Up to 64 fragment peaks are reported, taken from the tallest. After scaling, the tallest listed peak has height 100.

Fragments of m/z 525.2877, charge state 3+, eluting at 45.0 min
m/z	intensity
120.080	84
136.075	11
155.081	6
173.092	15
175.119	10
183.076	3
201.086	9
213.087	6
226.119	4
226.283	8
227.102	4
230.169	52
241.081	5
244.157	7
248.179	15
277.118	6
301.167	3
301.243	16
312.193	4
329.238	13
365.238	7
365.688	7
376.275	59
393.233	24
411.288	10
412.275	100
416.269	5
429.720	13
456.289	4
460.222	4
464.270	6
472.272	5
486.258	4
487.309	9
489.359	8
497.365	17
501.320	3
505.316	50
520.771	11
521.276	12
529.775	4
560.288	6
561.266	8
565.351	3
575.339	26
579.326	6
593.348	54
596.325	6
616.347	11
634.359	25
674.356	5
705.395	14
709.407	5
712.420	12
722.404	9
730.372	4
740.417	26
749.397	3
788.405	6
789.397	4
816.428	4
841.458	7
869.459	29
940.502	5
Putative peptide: (tmt)-YLSFEAEEK(tmt) (99%)
Share of listed intensity explained: 61% | Bonds covered: 7 of 8 | Protein: Pogo transposable element with ZNF domain (POGZ, Q7Z3K3) | Residues: 1022-1030 | Taxon: Homo sapiens | Neutral mass: 1572.841 Da
Peak annotations: {"y1": 376.275, "y2": 505.316, "y3": 634.359, "y4": 705.395, "b1": 393.233, "b3": 593.348, "b4": 740.417, "b5": 869.459, "b6": 940.502, "y2-18": 487.309, "y2-18(2+)": 244.157, "y3-18": 616.347, "y5-18": 816.428, "b3-18": 575.339, "b4-18": 722.404, "a1": 365.238, "a3": 565.351, "a4": 712.420, "a5": 841.458, "int. EA-28": 173.092, "int. EA-18": 183.076, "int. EA": 201.086, "int. FE": 277.118, "imm. F": 120.080, "imm. Y": 136.075, "whole tag": 230.169}

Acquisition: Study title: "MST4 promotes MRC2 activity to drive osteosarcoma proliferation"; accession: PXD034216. Derived from Homo sapiens. Experimental condition: strain: SaOS-2; material: osteosarcoma cells; tmt mix: MST4 overexpression and empty vector control, three replicates each. For digestion, trypsin was used. Recorded with HCD fragmentation (instrument: Orbitrap Fusion).